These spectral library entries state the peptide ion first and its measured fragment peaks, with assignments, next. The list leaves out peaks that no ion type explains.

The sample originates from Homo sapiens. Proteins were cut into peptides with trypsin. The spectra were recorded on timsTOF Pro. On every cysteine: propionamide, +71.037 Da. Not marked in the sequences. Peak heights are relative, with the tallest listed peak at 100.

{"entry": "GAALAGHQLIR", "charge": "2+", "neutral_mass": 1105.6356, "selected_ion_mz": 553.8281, "masses": [266.126, 271.176, 285.194, 313.184, 323.146, 325.187, 333.706, 353.703, 362.222, 394.182, 397.741, 401.289, 436.232, 454.280, 489.800, 512.321, 529.346, 550.309, 578.303, 649.374, 666.406, 706.358, 706.398, 723.425, 777.434, 794.462, 819.454, 890.509, 907.547, 978.582], "heights": [3, 2, 4, 2, 3, 2, 5, 4, 5, 4, 4, 9, 3, 13, 5, 5, 22, 3, 7, 2, 19, 2, 3, 67, 4, 100, 4, 3, 24, 11], "assignment": ["int. HQ", "y2-NH3", "a4", "b4", "int. GHQ", "y5-NH3++", "y5++", "y6-NH3++", "y6++", "int. AGHQ", "y7++", "y3", "int. GHQL", "y8++", "y9++", "y4-NH3", "y4", "a7", "b7", "y5-NH3", "y5", "b8", "y6-NH3", "y6", "y7-NH3", "y7", "b9", "y8-NH3", "y8", "y9"]}
Confidence: 99%